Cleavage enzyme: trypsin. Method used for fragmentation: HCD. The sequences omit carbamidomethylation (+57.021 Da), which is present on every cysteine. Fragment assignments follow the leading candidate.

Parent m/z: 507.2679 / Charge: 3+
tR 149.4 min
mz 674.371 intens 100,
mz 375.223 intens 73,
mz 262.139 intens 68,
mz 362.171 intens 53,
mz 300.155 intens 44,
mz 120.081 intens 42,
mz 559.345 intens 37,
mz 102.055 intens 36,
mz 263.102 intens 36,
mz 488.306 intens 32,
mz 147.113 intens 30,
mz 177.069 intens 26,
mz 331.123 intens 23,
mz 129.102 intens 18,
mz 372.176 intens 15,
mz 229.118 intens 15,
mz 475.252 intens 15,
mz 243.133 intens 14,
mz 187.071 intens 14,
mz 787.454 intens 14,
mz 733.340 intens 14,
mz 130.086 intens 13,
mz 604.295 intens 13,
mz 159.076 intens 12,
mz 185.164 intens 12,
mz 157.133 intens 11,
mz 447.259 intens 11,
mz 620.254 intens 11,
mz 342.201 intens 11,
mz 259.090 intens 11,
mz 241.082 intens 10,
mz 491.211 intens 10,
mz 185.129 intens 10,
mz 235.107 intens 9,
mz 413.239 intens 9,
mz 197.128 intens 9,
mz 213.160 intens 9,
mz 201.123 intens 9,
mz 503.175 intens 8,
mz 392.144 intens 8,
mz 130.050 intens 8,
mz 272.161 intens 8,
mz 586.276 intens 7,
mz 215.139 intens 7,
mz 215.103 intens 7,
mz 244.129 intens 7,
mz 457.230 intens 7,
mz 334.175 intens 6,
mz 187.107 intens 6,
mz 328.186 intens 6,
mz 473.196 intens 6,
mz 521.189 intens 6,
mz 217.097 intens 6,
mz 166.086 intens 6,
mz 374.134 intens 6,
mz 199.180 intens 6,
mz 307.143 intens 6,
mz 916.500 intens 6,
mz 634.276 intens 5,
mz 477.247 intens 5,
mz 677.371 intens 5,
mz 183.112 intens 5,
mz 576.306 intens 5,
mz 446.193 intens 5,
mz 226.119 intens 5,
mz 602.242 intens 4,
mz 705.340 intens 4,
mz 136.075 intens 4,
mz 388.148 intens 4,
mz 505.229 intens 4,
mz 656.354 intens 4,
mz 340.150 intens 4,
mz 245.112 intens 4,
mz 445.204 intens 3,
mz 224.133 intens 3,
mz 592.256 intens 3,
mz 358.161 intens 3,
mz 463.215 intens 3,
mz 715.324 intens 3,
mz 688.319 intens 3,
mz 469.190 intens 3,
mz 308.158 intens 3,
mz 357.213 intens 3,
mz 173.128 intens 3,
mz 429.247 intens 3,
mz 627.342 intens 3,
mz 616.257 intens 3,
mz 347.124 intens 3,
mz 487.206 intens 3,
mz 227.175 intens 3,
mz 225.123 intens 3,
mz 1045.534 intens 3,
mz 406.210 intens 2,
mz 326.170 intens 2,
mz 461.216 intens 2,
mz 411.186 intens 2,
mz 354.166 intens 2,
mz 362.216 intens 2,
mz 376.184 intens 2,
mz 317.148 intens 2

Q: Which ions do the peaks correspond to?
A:
* 147.11 = y1
* 262.14 = y2
* 375.22 = y3
* 488.31 = y4
* 559.35 = y5
* 674.37 = y6
* 787.45 = y7
* 916.50 = y8
* 1045.53 = y9
* 263.10 = b2
* 362.17 = b3
* 475.25 = b4
* 604.30 = b5
* 733.34 = b6
* 129.10 = y1-H2O
* 130.09 = y1-NH3
* 244.13 = y2-H2O
* 245.11 = y2-NH3
* 357.21 = y3-H2O
* 656.35 = y6-H2O
* 715.32 = b6-H2O
* 235.11 = a2
* 334.18 = a3
* 447.26 = a4
* 576.31 = a5
* 705.34 = a6
* 157.13 = int AI-CO
* 159.08 = int DA-CO
* 185.13 = int AI
* 185.16 = int VI-CO
* 187.07 = int DA
* 187.11 = int DV-CO
* 199.18 = int II-CO
* 201.12 = int ID-CO
* 213.16 = int VI
* 215.10 = int DV
* 215.14 = int IE-CO
* 225.12 = int IE-H2O
* 227.18 = int II
* 229.12 = int ID
* 241.08 = int EE-H2O
* 243.13 = int IE
* 259.09 = int EE
* 300.16 = int IDA
* 328.19 = int DVI
* 340.15 = int EID-H2O
* 342.20 = int VIE
* 354.17 = int IEE-H2O
* 358.16 = int EID
* 372.18 = int IEE
* 413.24 = int IDAI
* 457.23 = int DVIE
* 487.21 = int EEID
* 102.06 = immonium E
* 120.08 = immonium F

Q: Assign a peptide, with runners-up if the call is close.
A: FDVIEEIDAIIDK
Assignment confidence: firm, 99%
Lower-ranked matches: -

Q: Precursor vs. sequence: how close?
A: We calculate m/z 507.2679, so the error is +0.1 ppm.

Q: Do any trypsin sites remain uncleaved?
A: None present.

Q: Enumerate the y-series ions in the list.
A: y1, y2, y3, y4, y5, y6, y7, y8 and y9.